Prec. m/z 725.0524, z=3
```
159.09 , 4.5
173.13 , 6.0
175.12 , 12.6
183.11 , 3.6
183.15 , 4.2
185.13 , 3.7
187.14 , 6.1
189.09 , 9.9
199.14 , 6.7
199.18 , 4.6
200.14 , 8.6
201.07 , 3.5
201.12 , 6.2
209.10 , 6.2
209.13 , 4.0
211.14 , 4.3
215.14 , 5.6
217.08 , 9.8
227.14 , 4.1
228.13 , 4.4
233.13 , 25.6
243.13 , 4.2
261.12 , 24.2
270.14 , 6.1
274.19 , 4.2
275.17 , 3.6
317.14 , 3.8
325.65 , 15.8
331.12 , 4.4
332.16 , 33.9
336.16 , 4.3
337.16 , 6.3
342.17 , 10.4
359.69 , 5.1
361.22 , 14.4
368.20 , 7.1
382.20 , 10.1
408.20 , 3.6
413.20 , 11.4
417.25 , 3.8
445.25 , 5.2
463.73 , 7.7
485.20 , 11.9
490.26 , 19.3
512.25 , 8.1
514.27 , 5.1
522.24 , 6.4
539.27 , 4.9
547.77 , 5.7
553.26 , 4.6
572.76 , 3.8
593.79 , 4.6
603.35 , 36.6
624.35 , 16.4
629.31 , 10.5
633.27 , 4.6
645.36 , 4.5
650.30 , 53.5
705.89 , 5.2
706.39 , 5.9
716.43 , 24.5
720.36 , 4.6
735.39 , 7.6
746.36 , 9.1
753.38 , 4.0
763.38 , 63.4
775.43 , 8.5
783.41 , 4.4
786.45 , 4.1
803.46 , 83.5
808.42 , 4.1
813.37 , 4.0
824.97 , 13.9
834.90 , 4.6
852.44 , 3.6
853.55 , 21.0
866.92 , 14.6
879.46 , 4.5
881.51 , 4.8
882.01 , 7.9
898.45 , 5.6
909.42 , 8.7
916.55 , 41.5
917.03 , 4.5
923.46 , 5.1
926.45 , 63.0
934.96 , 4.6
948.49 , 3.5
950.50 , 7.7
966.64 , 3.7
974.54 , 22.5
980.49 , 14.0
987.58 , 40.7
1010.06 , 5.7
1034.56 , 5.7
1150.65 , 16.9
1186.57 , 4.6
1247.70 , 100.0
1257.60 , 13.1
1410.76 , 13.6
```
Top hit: AHQANQIYPYAISLIESVR (99%)
Calculated mass: 2172.1328 Da | Backbone bonds with an ion: 17 of 18 | Measured neutral mass: 2172.135 Da
Identified fragments:
IS-CO internal 173.13
y1+ 175.12
IS-H2O internal 183.11
AI internal 185.13
ES-CO internal 189.09
IS internal 201.12
b2+ 209.10
IE-CO internal 215.14
ES internal 217.08
YP-CO internal 233.13
IE internal 243.13
YP internal 261.12
y2+ 274.19
b6-NH3++ 317.14
b6++ 325.65
PYA internal 332.16
b3+ 337.16
y3+ 361.22
b7++ 382.20
b4+ 408.20
PYAI internal 445.25
b8++ 463.73
y4+ 490.26
b9++ 512.25
b5+ 522.24
b10++ 593.79
y5+ 603.35
y11++ 624.35
b11++ 629.31
b6-NH3+ 633.27
PYAISL internal 645.36
b6+ 650.30
y12++ 705.89
y12++ M+1 706.39
y6+ 716.43
b13-H2O++ 720.36
a7+ 735.39
b7-NH3+ 746.36
b7+ 763.38
y7+ 803.46
b16-NH3++ 898.45
b8-NH3+ 909.42
y8+ 916.55
b8+ 926.45
y9+ 987.58
y10+ 1150.65
b10+ 1186.57
y11+ 1247.70
b11+ 1257.60
y12+ 1410.76

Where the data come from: The sample comes from Drosophila melanogaster. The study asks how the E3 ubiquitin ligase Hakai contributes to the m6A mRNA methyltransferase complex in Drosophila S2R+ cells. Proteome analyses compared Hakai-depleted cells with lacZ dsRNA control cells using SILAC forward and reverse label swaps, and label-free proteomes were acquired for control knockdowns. Proteins were proteolysed with trypsin. Fragmentation was carried out by HCD, with Q Exactive Plus as the instrument.